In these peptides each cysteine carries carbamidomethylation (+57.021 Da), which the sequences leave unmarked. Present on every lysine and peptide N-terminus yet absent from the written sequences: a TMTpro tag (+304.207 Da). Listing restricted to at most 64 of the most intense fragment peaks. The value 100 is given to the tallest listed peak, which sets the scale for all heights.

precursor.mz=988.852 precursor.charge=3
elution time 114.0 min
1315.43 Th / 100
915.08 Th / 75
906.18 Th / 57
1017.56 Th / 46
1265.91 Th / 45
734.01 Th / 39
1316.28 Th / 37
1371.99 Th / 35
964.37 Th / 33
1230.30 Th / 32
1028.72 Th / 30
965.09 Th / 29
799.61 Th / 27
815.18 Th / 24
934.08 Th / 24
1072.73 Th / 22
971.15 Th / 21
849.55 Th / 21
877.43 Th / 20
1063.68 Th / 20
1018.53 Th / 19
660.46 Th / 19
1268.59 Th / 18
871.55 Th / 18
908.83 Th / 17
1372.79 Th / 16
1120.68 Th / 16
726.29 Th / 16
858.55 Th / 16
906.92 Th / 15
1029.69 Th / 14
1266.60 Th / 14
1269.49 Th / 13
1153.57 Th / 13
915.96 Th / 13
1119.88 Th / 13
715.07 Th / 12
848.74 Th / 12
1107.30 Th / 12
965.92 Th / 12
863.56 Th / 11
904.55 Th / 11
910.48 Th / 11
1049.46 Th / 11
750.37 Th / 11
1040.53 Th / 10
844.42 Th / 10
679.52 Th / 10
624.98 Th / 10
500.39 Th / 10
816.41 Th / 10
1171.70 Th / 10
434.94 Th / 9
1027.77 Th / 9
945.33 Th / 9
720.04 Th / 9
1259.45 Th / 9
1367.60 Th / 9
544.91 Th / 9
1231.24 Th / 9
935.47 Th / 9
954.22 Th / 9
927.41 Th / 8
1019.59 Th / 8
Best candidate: TGPAATTLPDGAAAESLVESSEVAVIGF (60%)
Precursor neutral mass: 2963.534 Da
What each peak is:
904.55,b7
1017.56,b8
750.37,b14++
815.18,b15++
858.55,b16++
915.08,b17++
964.37,b18++
1028.72,b19++
1072.73,b20++
1230.30,b23++
1265.91,b24++
1315.43,b25++
1371.99,b26++
1268.59,b11-H2O
849.55,b16-H2O++
906.18,b17-H2O++
1063.68,b20-H2O++
1171.70,b22-H2O++
1018.53,b8 isotope
1269.49,b11-H2O isotope

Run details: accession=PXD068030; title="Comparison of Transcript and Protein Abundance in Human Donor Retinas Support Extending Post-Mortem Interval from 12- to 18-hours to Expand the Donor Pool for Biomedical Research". Sample species: Homo sapiens. Sample conditions: material: retina (macular punch inferior to fovea); mixed in multiplex: post-mortem interval 12 h and 18 h, 7 donors; fraction: high pH fraction 21% acetonitrile. The protease here was trypsin. Instrument: Orbitrap Eclipse (fragmentation by CID). The fragment scans are low resolution (about ±0.5 m/z).